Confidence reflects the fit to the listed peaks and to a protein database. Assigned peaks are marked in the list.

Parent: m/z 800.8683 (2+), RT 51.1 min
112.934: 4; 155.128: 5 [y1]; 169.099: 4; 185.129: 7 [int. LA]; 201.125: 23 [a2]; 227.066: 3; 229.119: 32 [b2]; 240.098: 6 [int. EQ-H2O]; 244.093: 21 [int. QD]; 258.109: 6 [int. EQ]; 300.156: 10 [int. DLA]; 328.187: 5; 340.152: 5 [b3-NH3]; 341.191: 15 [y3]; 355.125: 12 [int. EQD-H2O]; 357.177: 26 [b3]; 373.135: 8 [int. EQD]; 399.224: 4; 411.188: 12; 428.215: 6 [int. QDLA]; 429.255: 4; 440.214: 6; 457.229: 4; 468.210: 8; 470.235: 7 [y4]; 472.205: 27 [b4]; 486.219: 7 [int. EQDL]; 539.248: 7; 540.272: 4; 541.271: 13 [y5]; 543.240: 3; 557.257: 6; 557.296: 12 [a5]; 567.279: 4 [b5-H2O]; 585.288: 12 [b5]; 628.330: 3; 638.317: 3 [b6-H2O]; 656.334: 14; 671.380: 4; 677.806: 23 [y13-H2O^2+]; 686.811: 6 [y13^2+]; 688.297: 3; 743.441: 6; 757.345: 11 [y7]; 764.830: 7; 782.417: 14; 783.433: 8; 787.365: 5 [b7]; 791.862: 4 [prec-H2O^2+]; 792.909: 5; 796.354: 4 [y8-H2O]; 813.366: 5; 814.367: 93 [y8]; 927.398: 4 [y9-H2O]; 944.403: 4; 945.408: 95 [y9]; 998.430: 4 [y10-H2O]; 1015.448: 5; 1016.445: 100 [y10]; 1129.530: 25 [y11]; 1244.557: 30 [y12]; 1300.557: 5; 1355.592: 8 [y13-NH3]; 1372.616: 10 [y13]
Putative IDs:
1. VEQDLAMGTDAEGEK[Label:13C(6)15N(2)] (near certain, 99%)
Intensity explained: 81% | Backbone bonds with an ion: 11 of 14 | From protein: Protein ROP (Rop, Q07327) | Protein's organism: Drosophila melanogaster | Neutral mass: 1599.722 Da | Order not shown by the fragments: V1-E2, T9-D10, G13-E14

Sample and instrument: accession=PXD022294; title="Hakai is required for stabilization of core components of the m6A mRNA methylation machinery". Taxon: Drosophila melanogaster. The sample: strain: S2R+; material: cells; silac mix: Hakai knockdown (heavy) vs lacZ control knockdown (light), forward. The protein sample was treated with trypsin for digestion. Recorded with HCD fragmentation (instrument: Q Exactive Plus).